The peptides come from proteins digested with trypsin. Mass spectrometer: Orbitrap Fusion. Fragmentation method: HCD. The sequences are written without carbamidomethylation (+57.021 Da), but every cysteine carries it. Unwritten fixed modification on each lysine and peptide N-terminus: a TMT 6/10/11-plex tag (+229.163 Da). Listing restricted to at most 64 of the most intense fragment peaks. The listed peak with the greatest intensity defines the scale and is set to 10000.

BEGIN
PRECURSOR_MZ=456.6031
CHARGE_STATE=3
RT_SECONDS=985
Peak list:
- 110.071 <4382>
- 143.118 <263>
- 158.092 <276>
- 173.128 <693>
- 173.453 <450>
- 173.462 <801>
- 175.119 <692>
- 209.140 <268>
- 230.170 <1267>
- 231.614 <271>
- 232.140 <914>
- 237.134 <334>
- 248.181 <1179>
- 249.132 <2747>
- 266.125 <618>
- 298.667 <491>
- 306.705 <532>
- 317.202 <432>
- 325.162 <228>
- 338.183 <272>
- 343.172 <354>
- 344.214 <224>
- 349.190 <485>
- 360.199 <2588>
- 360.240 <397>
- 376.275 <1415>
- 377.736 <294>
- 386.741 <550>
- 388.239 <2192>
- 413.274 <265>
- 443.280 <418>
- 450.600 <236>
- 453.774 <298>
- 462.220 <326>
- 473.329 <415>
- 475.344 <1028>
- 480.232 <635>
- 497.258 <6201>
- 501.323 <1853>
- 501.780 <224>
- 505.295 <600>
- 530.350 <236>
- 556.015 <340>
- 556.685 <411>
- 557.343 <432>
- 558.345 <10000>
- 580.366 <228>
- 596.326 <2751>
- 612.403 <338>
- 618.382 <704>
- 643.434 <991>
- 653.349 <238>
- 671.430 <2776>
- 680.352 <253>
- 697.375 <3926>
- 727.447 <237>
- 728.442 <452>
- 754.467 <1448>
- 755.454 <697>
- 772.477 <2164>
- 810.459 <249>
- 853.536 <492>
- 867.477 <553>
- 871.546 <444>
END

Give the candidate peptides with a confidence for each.
SALGITVHQGR 99%

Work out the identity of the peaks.
Imm-H = 110.071, y(1)-NH3 = 158.092, y(1) = 175.119, internal VH-CO = 209.140, cleaved tag = 230.170, y(2) = 232.140, internal VH = 237.134, y(4)^2 = 249.132, internal HQ = 266.125, y(5)^2 = 298.667, b(1) = 317.202, internal TVH = 338.183, y(3)-NH3 = 343.172, y(6)^2 = 349.190, y(3) = 360.199, a(2) = 360.240, b(2) = 388.239, p-H2O^3 = 450.600, a(3) = 473.329, y(4)-NH3 = 480.232, y(4) = 497.258, b(3) = 501.323, a(4) = 530.350, b(4) = 558.345, y(5) = 596.326, a(5) = 643.434, b(5) = 671.430, y(6)-NH3 = 680.352, y(6) = 697.375, b(6)-H2O = 754.467, b(6) = 772.477, y(7) = 810.459, b(7)-H2O = 853.536, y(8) = 867.477, b(7) = 871.546

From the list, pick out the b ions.
b1, b2, b3, b4, b5, b6 and b7.

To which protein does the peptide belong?
Kelch-like ECH-associated protein 1 (KEAP1, Q14145), residues 555 to 565.

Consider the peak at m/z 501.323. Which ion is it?
The peak at m/z 501.323 is the ion b(3), which here means the first 3 residues (SAL), charge 1+.